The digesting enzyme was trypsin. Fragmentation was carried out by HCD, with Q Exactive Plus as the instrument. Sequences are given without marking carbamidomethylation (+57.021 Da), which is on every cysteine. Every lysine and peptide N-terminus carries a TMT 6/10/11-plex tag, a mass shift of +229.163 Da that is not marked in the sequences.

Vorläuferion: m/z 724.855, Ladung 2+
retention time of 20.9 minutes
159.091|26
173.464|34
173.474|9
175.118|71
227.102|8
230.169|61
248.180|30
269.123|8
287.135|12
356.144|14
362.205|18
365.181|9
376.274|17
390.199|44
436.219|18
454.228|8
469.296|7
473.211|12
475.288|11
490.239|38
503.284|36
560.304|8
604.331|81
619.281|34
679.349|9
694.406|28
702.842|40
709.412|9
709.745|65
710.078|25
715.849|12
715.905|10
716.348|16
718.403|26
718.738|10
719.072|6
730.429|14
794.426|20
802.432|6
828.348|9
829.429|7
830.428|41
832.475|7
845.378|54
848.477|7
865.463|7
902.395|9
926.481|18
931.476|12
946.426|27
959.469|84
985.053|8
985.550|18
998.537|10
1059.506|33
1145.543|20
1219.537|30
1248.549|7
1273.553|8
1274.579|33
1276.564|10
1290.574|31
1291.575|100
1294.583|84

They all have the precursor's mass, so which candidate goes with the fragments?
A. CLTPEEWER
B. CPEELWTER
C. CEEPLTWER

It's A: CLTPEEWER.

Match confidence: confident, 99%
Marked peaks: y1 = 175.118, y3 = 490.239, y4 = 619.281, y6 = 845.378, y7 = 946.426, y8 = 1059.506, b1 = 390.199, b2 = 503.284, b3 = 604.331, b5 = 830.428, b6 = 959.469, b7 = 1145.543, b8 = 1274.579, y2-NH3 = 287.135, y3-NH3 = 473.211, y6-NH3 = 828.348, a1 = 362.205, a2 = 475.288, a5 = 802.432, a6 = 931.476, parent-H2O^2 = 715.849, int PE = 227.102, int PEE = 356.144, imm(W) = 159.091, cleaved tag = 230.169, parent-H2O^2 M+1 = 716.348